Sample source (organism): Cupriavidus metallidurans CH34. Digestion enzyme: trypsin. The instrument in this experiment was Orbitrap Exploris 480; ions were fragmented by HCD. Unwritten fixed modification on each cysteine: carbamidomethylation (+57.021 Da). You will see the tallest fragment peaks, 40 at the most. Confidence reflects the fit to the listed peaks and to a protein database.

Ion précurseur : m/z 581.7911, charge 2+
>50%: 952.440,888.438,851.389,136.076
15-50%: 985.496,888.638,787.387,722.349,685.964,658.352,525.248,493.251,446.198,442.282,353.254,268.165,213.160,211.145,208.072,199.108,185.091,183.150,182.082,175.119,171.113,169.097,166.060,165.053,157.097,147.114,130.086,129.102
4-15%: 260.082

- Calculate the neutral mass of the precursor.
  Computed: 1161.568 Da. Method: (m/z − 1.00728) × 2.

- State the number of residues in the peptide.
  10 amino acid residues.

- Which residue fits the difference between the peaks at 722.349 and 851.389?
  Spacing 129.040 -> glutamate (E), residue mass 129.043.

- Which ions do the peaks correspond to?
  175.119 → y1+ +R
722.349 → y6+
851.389 → y7+ +E
952.440 → y8+ +T
525.248 → y9++ +P
211.145 → b2+ +LP
658.352 → y6-CH4SO+
888.438 → y8-CH4SO+
985.496 → y9-CH4SO+
493.251 → y9-CH4SO++
183.150 → a2+

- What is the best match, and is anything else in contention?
  LPTESEIM[+15.9949]AR
Certainty: very high, 99%

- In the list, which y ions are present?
  y1, y6, y7, y8 and y9.

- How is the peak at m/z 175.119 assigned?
  That peak, m/z 175.119, is y1+: the last residue (R), charge 1+.

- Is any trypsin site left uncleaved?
  Zero.